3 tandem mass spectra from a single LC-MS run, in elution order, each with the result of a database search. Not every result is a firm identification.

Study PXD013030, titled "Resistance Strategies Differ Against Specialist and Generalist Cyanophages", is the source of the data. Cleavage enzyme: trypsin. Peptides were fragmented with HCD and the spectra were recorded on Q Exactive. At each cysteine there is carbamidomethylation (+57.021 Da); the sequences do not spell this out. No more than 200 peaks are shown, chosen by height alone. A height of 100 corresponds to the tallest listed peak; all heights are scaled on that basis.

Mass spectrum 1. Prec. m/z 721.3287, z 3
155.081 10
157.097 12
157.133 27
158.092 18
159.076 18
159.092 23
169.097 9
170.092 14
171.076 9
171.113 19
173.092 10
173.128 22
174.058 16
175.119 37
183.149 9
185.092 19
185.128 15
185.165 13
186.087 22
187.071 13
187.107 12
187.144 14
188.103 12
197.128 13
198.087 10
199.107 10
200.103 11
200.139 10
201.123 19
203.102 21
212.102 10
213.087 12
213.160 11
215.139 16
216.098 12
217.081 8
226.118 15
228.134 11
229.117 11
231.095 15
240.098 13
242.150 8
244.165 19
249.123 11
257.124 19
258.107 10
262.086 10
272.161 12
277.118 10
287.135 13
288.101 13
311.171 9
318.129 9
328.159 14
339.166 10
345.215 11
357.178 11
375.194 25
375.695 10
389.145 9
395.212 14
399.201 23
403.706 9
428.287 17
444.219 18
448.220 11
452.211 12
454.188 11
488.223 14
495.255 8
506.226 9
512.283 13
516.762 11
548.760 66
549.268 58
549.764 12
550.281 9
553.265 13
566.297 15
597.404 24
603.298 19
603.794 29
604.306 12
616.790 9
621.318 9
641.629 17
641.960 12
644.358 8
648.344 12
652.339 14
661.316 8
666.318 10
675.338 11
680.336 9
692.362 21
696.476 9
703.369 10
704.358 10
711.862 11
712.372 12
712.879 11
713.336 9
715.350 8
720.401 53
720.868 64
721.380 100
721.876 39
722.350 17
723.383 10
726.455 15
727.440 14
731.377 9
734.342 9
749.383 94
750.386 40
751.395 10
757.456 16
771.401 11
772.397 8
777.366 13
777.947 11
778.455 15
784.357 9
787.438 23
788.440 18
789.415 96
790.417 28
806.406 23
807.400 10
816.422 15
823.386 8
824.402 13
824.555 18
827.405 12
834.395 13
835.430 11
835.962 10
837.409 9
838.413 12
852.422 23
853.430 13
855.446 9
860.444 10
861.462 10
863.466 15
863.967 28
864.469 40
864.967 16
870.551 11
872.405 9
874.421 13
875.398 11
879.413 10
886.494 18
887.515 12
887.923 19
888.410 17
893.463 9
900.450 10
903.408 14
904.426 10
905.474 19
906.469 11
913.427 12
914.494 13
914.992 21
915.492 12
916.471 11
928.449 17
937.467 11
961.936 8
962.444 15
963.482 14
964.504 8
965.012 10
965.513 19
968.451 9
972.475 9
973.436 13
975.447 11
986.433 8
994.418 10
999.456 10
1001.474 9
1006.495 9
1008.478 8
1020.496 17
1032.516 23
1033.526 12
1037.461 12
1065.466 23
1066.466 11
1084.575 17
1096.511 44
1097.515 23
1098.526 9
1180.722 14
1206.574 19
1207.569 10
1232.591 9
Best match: SGHPGLPMGCAPM[+15.9949]GYALWDK isolated at M+1
Match confidence: low, 55%
Observed mass: 2160.964 Da (M+1 peak)
What each peak is:
ion	m/z
y9^2+	548.76
b6	549.27
y9	1096.51
y9-64	1032.52
y7	852.42
b11	1065.47
y9 isotope	1097.52
imm W	159.09
b9	834.40
b8	777.37
y7 isotope	853.43
y3-17^2+	216.10
y19^2+	1037.46
y9-64 isotope	1033.53
y3	448.22
y9-64^2+	516.76
b11 isotope	1066.47
b10	994.42
y8	999.46
y9 2nd isotope	1098.53

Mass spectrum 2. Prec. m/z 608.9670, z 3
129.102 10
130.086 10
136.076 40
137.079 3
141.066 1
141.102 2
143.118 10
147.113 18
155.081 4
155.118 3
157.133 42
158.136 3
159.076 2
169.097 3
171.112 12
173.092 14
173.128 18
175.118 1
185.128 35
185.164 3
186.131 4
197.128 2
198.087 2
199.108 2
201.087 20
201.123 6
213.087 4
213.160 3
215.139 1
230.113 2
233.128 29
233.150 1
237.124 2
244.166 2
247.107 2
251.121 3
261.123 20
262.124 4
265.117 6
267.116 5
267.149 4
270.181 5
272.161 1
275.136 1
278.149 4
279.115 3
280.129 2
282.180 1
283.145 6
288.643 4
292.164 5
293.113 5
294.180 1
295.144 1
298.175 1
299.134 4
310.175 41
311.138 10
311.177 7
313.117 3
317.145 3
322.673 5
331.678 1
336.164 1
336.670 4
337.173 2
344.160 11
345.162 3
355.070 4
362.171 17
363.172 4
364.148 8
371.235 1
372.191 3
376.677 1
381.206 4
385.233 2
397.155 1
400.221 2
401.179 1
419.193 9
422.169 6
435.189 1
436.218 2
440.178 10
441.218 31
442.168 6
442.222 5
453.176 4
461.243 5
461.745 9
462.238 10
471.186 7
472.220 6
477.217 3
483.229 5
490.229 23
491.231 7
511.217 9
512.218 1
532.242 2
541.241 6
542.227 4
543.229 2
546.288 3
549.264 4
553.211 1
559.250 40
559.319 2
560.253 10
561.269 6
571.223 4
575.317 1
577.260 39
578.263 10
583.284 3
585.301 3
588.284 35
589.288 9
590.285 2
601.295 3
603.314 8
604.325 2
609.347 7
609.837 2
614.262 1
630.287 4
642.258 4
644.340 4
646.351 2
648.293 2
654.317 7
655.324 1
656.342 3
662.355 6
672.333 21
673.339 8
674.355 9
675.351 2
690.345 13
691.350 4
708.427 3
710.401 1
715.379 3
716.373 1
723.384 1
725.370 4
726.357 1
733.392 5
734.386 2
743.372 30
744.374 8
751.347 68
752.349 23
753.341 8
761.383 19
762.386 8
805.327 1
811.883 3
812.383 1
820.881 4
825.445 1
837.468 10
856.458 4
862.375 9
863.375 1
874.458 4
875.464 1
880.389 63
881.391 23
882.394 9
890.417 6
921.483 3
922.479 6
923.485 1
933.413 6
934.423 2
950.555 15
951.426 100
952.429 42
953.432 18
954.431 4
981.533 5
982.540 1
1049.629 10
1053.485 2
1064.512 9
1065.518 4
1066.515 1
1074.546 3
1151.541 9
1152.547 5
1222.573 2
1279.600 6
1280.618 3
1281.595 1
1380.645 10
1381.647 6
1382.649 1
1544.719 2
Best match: LAPYTGASIAEYFMYK
Match confidence: very high, 99%
Molecular formula: C87H125N17O24S
Mass error: -0.7 ppm
Observed mass: 1823.879 Da
What each peak is:
ion	m/z
y7	951.43
y5	751.35
y6	880.39
y7 isotope	952.43
a2	157.13
y2	310.18
imm Y	136.08
PYTGAS internal	577.26
b2	185.13
y4	588.28
y3	441.22
b8-18	743.37
PY-28 internal	233.13
PYTGA internal	490.23
y5 isotope	752.35
y6 isotope	881.39
AE internal	201.09
PY internal	261.12
b8	761.38
y7 2nd isotope	953.43
SI-28 internal	173.13
y1	147.11
PYT internal	362.17
AE-28 internal	173.09
PYT-18 internal	344.16
y12	1380.65
EYF internal	440.18
YF internal	311.14
PYTGAS internal isotope	578.26
y1-17	130.09
y1-18	129.10
b7	674.36
y6-18	862.38
y6 2nd isotope	882.39
y9	1151.54
AEYF internal	511.22
PYTG internal	419.19
y4 isotope	589.29
y8	1064.51
AEY internal	364.15
b8-18 isotope	744.37
b8 isotope	762.39
b6	603.31
y2 isotope	311.18
PYTGA internal isotope	491.23
YF-28 internal	283.15
y12 isotope	1381.65
EYF-18 internal	422.17
YT internal	265.12
y7-18	933.41
SI internal	201.12
y11	1279.60
y2-18	292.16
EY internal	293.11
y3 isotope	442.22
y9 isotope	1152.55
y14^2+	820.88
y7 3rd isotope	954.43
b9-18	856.46
b2 isotope	186.13
EYFM internal	571.22
PY internal isotope	262.12
y8 isotope	1065.52
b9	874.46
PYT internal isotope	363.17
b6-18	585.30
FM internal	279.12
a2 isotope	158.14
b11	1074.55
b5	546.29
TGAS internal	317.15
b7-18	656.34
y14-18^2+	811.88
PYT-18 internal isotope	345.16
AP internal	169.10
imm Y isotope	137.08
FM-28 internal	251.12
TGA internal	230.11
TG internal	159.08
a7	646.35
YT-18 internal	247.11
y7-18 isotope	934.42
y10	1222.57
YT-28 internal	237.12
AP-28 internal	141.10
b9 isotope	875.46
y12 2nd isotope	1382.65
a6	575.32
y14-18^2+ isotope	812.38
y6-18 isotope	863.38
AEYF internal isotope	512.22
TG-18 internal	141.07
y8 2nd isotope	1066.52
b3	282.18
ASI internal	272.16

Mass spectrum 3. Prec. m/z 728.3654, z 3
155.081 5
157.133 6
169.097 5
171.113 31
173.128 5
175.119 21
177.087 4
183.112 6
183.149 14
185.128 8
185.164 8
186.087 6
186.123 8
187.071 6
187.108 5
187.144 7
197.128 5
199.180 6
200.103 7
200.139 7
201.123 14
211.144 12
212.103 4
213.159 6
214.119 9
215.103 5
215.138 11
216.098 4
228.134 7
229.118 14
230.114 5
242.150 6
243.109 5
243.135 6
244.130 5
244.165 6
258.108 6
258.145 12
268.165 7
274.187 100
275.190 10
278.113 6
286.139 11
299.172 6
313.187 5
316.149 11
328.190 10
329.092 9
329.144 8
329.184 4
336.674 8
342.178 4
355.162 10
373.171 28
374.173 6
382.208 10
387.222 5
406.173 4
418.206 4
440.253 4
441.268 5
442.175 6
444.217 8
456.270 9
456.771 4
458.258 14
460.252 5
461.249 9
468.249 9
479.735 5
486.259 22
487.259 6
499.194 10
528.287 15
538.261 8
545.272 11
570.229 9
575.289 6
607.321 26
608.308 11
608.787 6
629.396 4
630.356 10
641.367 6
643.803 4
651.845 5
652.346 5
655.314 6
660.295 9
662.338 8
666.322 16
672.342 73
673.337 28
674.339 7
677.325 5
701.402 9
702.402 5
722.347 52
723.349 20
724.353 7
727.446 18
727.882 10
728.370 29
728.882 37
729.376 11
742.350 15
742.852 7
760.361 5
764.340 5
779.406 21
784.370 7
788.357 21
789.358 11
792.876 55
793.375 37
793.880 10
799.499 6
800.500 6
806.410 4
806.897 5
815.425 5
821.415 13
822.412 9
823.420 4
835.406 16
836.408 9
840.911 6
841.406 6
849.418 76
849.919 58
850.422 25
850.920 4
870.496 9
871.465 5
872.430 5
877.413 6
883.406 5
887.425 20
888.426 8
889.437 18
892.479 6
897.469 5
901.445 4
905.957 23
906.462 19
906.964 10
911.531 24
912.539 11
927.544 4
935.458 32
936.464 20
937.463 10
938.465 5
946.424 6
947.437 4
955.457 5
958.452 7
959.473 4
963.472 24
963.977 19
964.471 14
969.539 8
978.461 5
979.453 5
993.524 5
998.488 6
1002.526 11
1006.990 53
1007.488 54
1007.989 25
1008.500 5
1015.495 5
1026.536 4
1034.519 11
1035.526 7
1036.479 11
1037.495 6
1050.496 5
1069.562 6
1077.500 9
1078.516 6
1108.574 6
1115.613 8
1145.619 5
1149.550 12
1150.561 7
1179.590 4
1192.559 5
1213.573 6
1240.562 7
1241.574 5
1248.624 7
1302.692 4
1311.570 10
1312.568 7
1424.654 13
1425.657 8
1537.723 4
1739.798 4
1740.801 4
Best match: no reliable match
Observed mass: 2182.074 Da